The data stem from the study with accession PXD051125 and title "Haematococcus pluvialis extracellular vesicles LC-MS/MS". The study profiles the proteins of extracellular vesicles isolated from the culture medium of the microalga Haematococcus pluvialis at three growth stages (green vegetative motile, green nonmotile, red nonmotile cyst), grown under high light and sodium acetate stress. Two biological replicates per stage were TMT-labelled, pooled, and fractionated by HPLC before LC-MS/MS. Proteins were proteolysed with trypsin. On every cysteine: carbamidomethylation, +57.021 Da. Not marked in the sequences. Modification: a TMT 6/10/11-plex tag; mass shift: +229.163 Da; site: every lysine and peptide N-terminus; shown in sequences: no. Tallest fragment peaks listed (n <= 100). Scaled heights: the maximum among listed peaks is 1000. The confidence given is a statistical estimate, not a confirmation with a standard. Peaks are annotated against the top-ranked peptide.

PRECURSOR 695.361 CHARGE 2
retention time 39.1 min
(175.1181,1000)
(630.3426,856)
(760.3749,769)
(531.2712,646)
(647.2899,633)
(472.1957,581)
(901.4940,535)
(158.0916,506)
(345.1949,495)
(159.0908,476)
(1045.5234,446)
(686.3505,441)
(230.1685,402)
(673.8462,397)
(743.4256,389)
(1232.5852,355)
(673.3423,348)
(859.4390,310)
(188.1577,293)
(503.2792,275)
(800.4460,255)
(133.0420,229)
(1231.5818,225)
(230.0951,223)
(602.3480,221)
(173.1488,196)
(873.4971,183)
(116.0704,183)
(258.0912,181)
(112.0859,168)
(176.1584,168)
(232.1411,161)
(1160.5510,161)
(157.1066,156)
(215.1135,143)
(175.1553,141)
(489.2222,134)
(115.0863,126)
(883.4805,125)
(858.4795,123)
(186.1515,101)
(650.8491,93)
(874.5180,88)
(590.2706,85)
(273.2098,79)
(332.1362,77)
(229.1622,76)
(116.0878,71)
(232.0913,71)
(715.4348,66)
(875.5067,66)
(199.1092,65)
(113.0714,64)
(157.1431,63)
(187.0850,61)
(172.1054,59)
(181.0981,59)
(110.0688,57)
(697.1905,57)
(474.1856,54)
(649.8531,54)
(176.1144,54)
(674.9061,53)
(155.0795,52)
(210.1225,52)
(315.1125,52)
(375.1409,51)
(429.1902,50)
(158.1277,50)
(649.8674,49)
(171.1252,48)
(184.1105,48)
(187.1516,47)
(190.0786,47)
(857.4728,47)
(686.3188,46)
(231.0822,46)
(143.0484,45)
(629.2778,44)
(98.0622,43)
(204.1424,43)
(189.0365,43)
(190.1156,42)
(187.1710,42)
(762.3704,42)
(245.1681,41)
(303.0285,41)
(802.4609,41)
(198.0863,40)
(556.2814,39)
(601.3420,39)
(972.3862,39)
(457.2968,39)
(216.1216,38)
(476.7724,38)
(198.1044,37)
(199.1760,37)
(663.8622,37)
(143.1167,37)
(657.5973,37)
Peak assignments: 175.1181 y1 +R, 232.1411 y2 +G, 489.2222 y4 +PC, 590.2706 y5 +T, 647.2899 y6 +G, 760.3749 y7 +L, 859.4390 y8 +V, 1045.5234 y9 +W, 345.1949 b1 +D, 531.2712 b2 +W, 630.3426 b3 +V, 743.4256 b4 +L, 800.4460 b5 +G, 901.4940 b6 +T, 157.1066 y1-H2O, 158.0916 y1-NH3, 215.1135 y2-NH3, 375.1409 y3-NH3, 472.1957 y4-NH3, 629.2778 y6-H2O, 883.4805 b6-H2O, 503.2792 a2, 602.3480 a3, 715.4348 a4, 873.4971 a6, 686.3505 prec-H2O 2+, 230.0951 int(PC-CO), 258.0912 int(PC), 315.1125 int(PCG), 112.0859 immonium R-NH3, 133.0420 immonium C(cam), 159.0908 immonium W, 230.1685 intact tag
Sequence: DWVLGTPCGR
ID confidence: firm
Close rivals: none in contention
Modifications: only the fixed ones; Chemical formula: C58[13C]4H97N16[15N]O17S; Monoisotopic mass: 1388.7074 Da; Cleavages seen: 8 of 9; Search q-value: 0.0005; Protein match: malate dehydrogenase (HaLaN_13510, A0A699Z4G6); Residues whose order the peaks leave open: P7-C8